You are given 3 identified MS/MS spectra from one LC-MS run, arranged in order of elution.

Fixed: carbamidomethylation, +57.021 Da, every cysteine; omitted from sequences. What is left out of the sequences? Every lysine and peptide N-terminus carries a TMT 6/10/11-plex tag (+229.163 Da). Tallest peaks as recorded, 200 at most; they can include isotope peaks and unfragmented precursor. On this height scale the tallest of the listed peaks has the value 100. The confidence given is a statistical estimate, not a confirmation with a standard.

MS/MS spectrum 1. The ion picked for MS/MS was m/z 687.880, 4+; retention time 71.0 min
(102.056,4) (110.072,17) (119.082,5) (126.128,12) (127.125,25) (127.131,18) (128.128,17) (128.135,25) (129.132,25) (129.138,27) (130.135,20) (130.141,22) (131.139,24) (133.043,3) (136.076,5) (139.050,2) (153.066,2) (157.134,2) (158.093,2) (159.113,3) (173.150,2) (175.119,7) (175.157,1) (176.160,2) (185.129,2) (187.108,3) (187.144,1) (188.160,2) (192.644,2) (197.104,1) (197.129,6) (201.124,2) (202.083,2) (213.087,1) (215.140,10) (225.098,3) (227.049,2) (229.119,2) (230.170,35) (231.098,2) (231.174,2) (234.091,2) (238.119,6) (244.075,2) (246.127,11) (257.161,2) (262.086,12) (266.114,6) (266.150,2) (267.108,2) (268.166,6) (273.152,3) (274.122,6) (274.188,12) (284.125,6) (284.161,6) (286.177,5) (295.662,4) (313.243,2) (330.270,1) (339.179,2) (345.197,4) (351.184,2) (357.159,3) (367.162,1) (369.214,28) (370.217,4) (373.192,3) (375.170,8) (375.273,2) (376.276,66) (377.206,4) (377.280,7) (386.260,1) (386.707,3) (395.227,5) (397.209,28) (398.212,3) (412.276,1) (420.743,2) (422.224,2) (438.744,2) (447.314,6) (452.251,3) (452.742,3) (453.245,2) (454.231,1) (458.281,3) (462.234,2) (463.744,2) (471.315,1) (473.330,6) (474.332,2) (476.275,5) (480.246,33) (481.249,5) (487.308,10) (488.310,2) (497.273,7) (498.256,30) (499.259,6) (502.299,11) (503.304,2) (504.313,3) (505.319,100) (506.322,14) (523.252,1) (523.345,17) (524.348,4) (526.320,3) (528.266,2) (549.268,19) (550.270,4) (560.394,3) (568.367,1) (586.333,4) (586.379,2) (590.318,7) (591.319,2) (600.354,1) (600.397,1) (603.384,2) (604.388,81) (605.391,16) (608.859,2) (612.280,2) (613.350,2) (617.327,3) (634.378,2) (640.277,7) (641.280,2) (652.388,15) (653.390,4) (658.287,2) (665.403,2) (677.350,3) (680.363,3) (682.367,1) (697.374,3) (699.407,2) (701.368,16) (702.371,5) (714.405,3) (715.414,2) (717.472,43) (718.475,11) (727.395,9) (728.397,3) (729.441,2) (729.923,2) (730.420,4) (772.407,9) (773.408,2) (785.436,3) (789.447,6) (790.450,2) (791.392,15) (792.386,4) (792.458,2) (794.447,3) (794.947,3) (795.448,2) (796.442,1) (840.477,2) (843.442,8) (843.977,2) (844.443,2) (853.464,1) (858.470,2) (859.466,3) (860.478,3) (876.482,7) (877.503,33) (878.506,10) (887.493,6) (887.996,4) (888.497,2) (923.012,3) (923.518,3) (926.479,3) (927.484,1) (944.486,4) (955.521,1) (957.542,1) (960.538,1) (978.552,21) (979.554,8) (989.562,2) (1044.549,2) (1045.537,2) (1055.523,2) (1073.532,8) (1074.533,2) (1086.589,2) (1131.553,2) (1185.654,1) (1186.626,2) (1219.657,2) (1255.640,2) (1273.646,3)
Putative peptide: M[Oxidation]VNSNLASVEELKEIDVEVR
Chance of being right: 0.90
Molecular formula: C112[13C]8H204N28[15N]2O40S
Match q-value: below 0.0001
Protein match: Pyruvate dehydrogenase E1 component subunit alpha, somatic form, mitochondrial (Pdha1, P35486)
Protein's organism: Mus musculus
Order not shown by the fragments: K13-I15, V17-E18
Peak labels: 102.06 is E immonium; 126.13 is tag reporter; 127.13 is tag reporter; 127.13 is tag reporter; 128.13 is tag reporter; 128.14 is tag reporter; 129.13 is tag reporter; 129.14 is tag reporter; 130.14 is tag reporter; 130.14 is tag reporter; 131.14 is tag reporter; 158.09 is y1-17; 175.12 is y1; 230.17 is intact tag; 231.17 is intact tag+i; 257.16 is y2-17; 274.19 is y2; 377.21 is b1; 412.28 is b2-64; 476.28 is b2; 502.30 is y4; 503.30 is y4+i; 526.32 is b3-64; 590.32 is b3; 591.32 is b3+i; 608.86 is y8^2; 613.35 is b4-64; 617.33 is y5; 665.40 is y9^2; 677.35 is b4; 727.40 is b5-64; 728.40 is b5-64+i; 729.92 is y10^2; 730.42 is y10^2+i; 785.44 is y11-18^2; 791.39 is b5; 794.45 is y11^2; 794.95 is y11^2+i; 795.45 is y11^2+2i; 840.48 is b6-64; 843.98 is y12^2; 887.49 is y13^2; 888.00 is y13^2+i; 888.50 is y13^2+2i; 923.01 is y14^2; 923.52 is y14^2+i

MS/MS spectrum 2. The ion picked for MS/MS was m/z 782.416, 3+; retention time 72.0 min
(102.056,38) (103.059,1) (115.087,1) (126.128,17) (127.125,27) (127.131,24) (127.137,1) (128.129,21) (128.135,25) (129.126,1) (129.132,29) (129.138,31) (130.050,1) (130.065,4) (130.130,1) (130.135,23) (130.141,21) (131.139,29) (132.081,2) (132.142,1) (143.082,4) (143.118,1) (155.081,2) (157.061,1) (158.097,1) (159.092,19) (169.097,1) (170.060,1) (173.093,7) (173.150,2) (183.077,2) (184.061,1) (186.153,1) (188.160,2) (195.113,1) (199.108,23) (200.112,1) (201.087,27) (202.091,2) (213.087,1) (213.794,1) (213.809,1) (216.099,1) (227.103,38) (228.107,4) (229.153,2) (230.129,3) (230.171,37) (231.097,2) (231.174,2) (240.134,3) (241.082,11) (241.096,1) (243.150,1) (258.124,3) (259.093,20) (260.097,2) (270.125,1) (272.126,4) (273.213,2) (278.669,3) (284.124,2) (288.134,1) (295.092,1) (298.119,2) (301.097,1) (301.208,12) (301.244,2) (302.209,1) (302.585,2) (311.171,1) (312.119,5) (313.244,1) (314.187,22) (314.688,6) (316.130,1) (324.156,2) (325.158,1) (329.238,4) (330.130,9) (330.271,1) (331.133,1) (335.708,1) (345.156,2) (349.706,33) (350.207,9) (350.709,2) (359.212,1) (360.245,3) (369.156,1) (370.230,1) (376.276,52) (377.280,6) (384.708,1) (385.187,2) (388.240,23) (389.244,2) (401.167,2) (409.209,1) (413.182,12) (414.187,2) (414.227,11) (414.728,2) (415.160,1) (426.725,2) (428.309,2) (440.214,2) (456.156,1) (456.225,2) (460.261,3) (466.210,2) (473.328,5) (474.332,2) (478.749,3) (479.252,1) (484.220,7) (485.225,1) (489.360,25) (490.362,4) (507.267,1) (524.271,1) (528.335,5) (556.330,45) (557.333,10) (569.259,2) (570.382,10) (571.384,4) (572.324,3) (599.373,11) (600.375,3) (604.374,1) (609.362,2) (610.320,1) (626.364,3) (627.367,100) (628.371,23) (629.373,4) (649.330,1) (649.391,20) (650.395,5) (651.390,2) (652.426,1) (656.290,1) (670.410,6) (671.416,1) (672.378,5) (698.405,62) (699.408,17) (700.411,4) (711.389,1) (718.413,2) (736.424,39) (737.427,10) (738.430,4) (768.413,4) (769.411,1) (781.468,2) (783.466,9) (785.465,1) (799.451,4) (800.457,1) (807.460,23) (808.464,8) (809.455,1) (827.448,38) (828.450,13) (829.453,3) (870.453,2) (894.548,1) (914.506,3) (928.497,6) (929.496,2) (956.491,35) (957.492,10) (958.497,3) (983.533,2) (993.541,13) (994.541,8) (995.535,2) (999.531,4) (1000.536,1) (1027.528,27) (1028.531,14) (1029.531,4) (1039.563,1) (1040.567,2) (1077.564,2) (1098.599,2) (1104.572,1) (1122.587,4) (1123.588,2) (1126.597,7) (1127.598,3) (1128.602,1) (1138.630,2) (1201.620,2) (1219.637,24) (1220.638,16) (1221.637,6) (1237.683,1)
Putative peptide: ASPAAAEEAVPEWASCLK
Chance of being right: 0.99
Molecular formula: C98[13C]8H167N23[15N]2O32S
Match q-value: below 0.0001
Protein match: Synaptopodin (Synpo, Q8CC35)
Protein's organism: Mus musculus
Order not shown by the fragments: P3-A4
Peak labels: 102.06 is E immonium; 103.06 is E immonium+i; 115.09 is int. AA-28; 126.13 is tag reporter; 127.13 is tag reporter; 127.13 is tag reporter; 127.14 is tag reporter; 128.13 is tag reporter; 128.14 is tag reporter; 129.13 is tag reporter; 129.13 is tag reporter; 129.14 is tag reporter; 130.13 is tag reporter; 130.14 is tag reporter; 130.14 is tag reporter; 131.14 is tag reporter; 132.14 is tag reporter+i; 143.08 is int. AA; 159.09 is W immonium; 169.10 is int. PA; 173.09 is int. AE-28; 183.08 is int. AE-18; 199.11 is int. PE-28; 200.11 is int. PE-28+i; 201.09 is int. AE; 202.09 is int. AE+i; 227.10 is int. PE; 228.11 is int. PE+i; 230.13 is int. WA-28; 230.17 is intact tag; 231.10 is int. EE-28; 231.17 is intact tag+i; 240.13 is int. PAA; 241.08 is int. EE-18; 258.12 is int. WA; 259.09 is int. EE; 260.10 is int. EE+i; 272.13 is int. AAE; 273.21 is a1; 288.13 is int. EW-28; 298.12 is int. EW-18; 301.21 is b1; 302.21 is b1+i; 311.17 is int. PAAA; 312.12 is int. AEE-18; 316.13 is int. EW; 330.13 is int. AEE; 331.13 is int. AEE+i; 345.16 is int. WAS; 360.25 is a2; 370.23 is b2-18; 376.28 is y1; 377.28 is y1+i; 388.24 is b2; 389.24 is b2+i; 401.17 is int. AAEE; 413.18 is int. PEW; 414.19 is int. PEW+i; 440.21 is int. PAAAE; 484.22 is int. PEWA; 485.23 is int. PEWA+i; 489.36 is y2; 490.36 is y2+i; 528.34 is a4; 556.33 is b4; 557.33 is b4+i; 569.26 is int. PAAAEE; 599.37 is a5; 600.38 is a5+i; 609.36 is b5-18; 610.32 is y8^2; 627.37 is b5; 628.37 is b5+i; 629.37 is b5+2i; 649.39 is y3; 650.40 is y3+i; 670.41 is a6; 671.42 is a6+i; 698.41 is b6; 699.41 is b6+i; 700.41 is b6+2i; 718.41 is y4-18; 736.42 is y4; 737.43 is y4+i; 738.43 is y4+2i; 799.45 is a7; 800.46 is a7+i; 807.46 is y5; 808.46 is y5+i; 827.45 is b7; 828.45 is b7+i; 829.45 is b7+2i; 928.50 is a8; 929.50 is a8+i; 956.49 is b8; 957.49 is b8+i; 958.50 is b8+2i; 993.54 is y6; 994.54 is y6+i; 999.53 is a9; 1000.54 is a9+i; 1027.53 is b9; 1028.53 is b9+i; 1029.53 is b9+2i; 1098.60 is a10; 1104.57 is y7-18; 1122.59 is y7; 1123.59 is y7+i; 1126.60 is b10; 1127.60 is b10+i; 1128.60 is b10+2i; 1201.62 is y8-18; 1219.64 is y8; 1220.64 is y8+i; 1221.64 is y8+2i

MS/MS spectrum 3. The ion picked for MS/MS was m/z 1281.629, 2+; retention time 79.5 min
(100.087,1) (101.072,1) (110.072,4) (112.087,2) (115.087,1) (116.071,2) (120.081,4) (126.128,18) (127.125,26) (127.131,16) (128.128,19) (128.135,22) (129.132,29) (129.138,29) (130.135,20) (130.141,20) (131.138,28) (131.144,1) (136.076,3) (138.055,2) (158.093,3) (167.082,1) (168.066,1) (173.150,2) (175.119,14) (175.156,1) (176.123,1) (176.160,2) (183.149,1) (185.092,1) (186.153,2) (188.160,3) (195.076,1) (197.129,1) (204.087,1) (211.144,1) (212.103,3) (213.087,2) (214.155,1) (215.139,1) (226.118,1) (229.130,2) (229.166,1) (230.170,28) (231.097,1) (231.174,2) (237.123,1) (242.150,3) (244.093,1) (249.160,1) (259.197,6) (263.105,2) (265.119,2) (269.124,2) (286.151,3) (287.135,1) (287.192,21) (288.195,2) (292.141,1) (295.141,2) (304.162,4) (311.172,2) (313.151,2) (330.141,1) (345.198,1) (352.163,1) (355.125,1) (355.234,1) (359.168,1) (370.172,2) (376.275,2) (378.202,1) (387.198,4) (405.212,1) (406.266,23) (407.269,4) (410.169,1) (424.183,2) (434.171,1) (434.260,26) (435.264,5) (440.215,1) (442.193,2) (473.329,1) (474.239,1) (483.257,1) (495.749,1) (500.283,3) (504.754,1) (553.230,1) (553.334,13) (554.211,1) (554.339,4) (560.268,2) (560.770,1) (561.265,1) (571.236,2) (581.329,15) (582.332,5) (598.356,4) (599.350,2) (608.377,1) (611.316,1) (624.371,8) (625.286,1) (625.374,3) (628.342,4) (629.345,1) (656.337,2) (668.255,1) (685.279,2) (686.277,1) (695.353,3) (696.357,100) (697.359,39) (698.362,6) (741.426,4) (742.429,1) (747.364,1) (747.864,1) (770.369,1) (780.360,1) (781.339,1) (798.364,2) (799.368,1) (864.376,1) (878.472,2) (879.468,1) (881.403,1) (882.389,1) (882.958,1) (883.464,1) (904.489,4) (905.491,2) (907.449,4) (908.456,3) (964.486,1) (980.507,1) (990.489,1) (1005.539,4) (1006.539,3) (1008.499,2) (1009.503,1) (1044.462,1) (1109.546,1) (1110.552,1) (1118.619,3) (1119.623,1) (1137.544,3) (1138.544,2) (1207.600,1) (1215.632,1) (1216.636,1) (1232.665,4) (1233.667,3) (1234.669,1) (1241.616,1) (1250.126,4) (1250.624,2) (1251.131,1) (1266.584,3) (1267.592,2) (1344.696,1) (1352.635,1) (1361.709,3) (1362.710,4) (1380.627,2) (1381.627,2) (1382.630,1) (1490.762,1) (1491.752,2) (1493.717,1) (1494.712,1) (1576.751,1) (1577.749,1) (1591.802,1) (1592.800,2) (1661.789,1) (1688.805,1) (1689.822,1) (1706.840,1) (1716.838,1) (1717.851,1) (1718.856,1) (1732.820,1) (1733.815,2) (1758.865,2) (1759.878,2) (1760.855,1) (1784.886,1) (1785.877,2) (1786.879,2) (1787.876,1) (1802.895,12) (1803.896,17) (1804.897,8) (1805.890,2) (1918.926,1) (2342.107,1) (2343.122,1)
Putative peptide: GFFDPNTEENLTYLQLM[Oxidation]ER
Chance of being right: 0.99
Molecular formula: C111[13C]4H173N26[15N]O37S
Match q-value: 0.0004
Protein match: Plectin (Plec, Q9QXS1)
Protein's organism: Mus musculus
Order not shown by the fragments: P5-N6, T12-M17
Peak labels: 101.07 is Q immonium; 112.09 is R-17 immonium; 120.08 is F immonium; 126.13 is tag reporter; 127.13 is tag reporter; 127.13 is tag reporter; 128.13 is tag reporter; 128.14 is tag reporter; 129.13 is tag reporter; 129.14 is tag reporter; 130.14 is tag reporter; 130.14 is tag reporter; 131.14 is tag reporter; 131.14 is tag reporter; 136.08 is Y immonium; 158.09 is y1-17; 175.12 is y1; 176.12 is y1+i; 185.09 is int. DP-28; 197.13 is int. LT-18; 212.10 is int. PN; 213.09 is int. DP; 214.16 is int. LQ-28; 215.14 is int. LT; 230.17 is intact tag; 231.10 is int. TE; 231.17 is intact tag+i; 237.12 is int. TY-28; 242.15 is int. LQ; 244.09 is int. EN; 259.20 is a1; 263.11 is int. FD; 265.12 is int. TY; 286.15 is y2-18; 287.14 is y2-17; 287.19 is b1; 288.20 is b1+i; 295.14 is int. PNT-18; 304.16 is y2; 313.15 is int. PNT; 355.23 is int. LQL; 378.20 is int. LTY; 387.20 is y3-64; 405.21 is int. YLQ; 406.27 is a2; 407.27 is a2+i; 410.17 is int. FFD; 434.17 is y3-17; 434.26 is b2; 435.26 is b2+i; 442.19 is int. PNTE; 500.28 is y4-64; 553.33 is a3; 554.34 is a3+i; 571.24 is int. PNTEE; 581.33 is b3; 582.33 is b3+i; 628.34 is y5-64; 629.35 is y5-64+i; 685.28 is int. PNTEEN; 686.28 is int. PNTEEN+i; 696.36 is b4; 697.36 is b4+i; 698.36 is b4+2i; 741.43 is y6-64; 742.43 is y6-64+i; 904.49 is y7-64; 905.49 is y7-64+i; 907.45 is b6; 908.46 is b6+i; 980.51 is a7; 990.49 is b7-18; 1005.54 is y8-64; 1006.54 is y8-64+i; 1008.50 is b7; 1009.50 is b7+i; 1109.55 is a8; 1110.55 is a8+i; 1118.62 is y9-64; 1119.62 is y9-64+i; 1137.54 is b8; 1138.54 is b8+i; 1232.67 is y10-64; 1233.67 is y10-64+i; 1234.67 is y10-64+2i; 1266.58 is b9; 1267.59 is b9+i; 1352.64 is a10; 1361.71 is y11-64; 1362.71 is y11-64+i; 1380.63 is b10; 1381.63 is b10+i; 1382.63 is b10+2i; 1493.72 is b11; 1494.71 is b11+i; 1576.75 is b12-18; 1577.75 is b12-18+i; 1591.80 is y13-64; 1592.80 is y13-64+i; 1802.90 is y15-64; 1803.90 is y15-64+i; 1804.90 is y15-64+2i; 1805.89 is y15-64+3i

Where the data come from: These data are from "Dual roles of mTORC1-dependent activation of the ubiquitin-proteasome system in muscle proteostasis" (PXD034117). Taxon: Mus musculus. Sample details: material: skeletal muscle. The sample was digested using trypsin. Acquisition instrument: Q Exactive HF.